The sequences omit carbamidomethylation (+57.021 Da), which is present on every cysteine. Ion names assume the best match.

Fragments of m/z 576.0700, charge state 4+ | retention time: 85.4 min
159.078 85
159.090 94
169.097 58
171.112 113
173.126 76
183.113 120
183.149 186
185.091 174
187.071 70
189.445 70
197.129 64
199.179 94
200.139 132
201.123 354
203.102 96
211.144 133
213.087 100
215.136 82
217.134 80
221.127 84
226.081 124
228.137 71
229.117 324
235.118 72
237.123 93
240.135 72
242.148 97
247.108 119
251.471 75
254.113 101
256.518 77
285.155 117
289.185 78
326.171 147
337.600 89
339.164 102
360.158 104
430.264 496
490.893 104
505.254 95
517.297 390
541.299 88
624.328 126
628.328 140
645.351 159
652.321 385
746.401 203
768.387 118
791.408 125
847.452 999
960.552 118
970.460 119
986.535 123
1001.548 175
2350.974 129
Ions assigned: y4 = 430.264; y5 = 517.297; y7 = 746.401; y8 = 847.452; y9 = 960.552; b5 = 645.351; b8 = 986.535; y6-NH3 = 628.328; MID internal = 360.158
Best hit: KKEQMIDLQNLLTTQSPSVK
Conf.: 0.90
Lower-ranked matches: nothing close
Mods: none | Molecular formula: C99H173N27O33S | Monoisotopic mass: 2300.2410 Da | Precursor mass error: +4.3 ppm | Intensity explained: 33% | Protein: U3 small nucleolar RNA-associated protein 14 homolog A (UTP14A, Q9BVJ6) | Residues: 554-573 | Measured neutral mass: 2300.251 Da | Order taken from the database: K1-M5, I6-L8, Q9-L11, T14-Q15, P17-K20

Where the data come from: The biological material was derived from Homo sapiens. The sample: material: cultured cells; fraction: HILIC fraction 14. Peptides were generated by digestion with trypsin. Precursors were fragmented using HCD.